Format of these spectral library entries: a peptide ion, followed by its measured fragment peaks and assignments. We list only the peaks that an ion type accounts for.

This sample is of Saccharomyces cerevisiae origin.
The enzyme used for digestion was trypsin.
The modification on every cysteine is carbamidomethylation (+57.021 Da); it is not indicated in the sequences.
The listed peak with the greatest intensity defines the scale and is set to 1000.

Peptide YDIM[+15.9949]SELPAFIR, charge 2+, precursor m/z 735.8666
-----
376.15 106 [internal DIM[+15.9949]]
392.18 228 [b3]
458.26 40 [y8-NH3(2+)]
477.20 41 [internal IM[+15.9949]SE]
506.32 181 [y4]
531.27 43 [y9-H2O(2+)]
539.22 443 [b4]
603.36 1000 [y5]
626.24 200 [b5]
716.44 264 [y6]
726.86 77 [precursor-H2O(2+)]
755.29 53 [b6]
804.38 38 [b7-CH4SO]
840.38 45 [a7]
845.48 77 [y7]
868.38 71 [b7]
932.51 256 [y8]
1192.64 572 [y10]
1470.73 821 [precursor]
-----
Match confidence: 0.99

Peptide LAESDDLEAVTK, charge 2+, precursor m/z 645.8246
-----
344.15 198 [internal DDL]
401.20 264 [b4]
418.27 257 [y4]
547.31 273 [y5]
631.25 214 [b6]
637.32 225 [precursor-NH3(2+)]
775.42 418 [y7]
890.45 307 [y8]
944.41 145 [b9]
977.47 495 [y9]
1088.50 190 [y10-H2O]
1106.51 479 [y10]
1290.64 1000 [precursor]
-----
Match confidence: 0.99

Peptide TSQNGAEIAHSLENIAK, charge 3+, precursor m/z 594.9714
-----
218.15 53 [y2]
372.15 148 [internal NGAE]
445.28 97 [y4]
541.24 35 [b6-H2O]
542.22 45 [b6-NH3]
548.31 112 [y10(2+)]
574.31 46 [y5]
603.83 91 [y11-H2O(2+)]
612.82 35 [y11(2+)]
648.35 176 [y12(2+)]
687.40 52 [y6]
774.38 52 [b15-H2O(2+)]
774.44 200 [y7]
911.49 267 [y8]
982.53 263 [y9]
1352.71 757 [y13]
1448.75 143 [y14-H2O]
1466.76 1000 [y14]
1576.79 730 [y15-H2O]
1594.81 574 [y15]
1663.82 326 [y16-H2O]
1681.85 160 [y16]
-----
Match confidence: 0.99

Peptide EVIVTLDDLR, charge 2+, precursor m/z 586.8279
-----
229.12 96 [b2]
271.17 18 [y2-NH3]
288.20 127 [y2]
314.21 18 [a3]
324.19 40 [b3-H2O]
342.20 113 [b3]
403.23 93 [y3]
407.23 31 [y7-H2O(2+)]
413.28 20 [a4]
441.28 13 [b4]
472.77 13 [y8(2+)]
501.23 25 [y4-NH3]
518.25 159 [y4]
524.30 28 [b5-H2O]
542.32 17 [b5]
631.34 170 [y5]
714.37 17 [y6-H2O]
715.36 18 [y6-NH3]
732.39 1000 [y6]
831.45 521 [y7]
944.54 229 [y8]
-----
Match confidence: 0.99

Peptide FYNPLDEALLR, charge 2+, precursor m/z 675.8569
-----
283.14 391 [a2]
311.14 141 [b2]
425.18 411 [b3]
472.32 62 [y4]
520.79 179 [y9(2+)]
601.37 86 [y5]
635.32 16 [b5]
716.39 350 [y6]
829.48 158 [y7]
926.53 1000 [y8]
1040.57 521 [y9]
-----
Match confidence: 0.99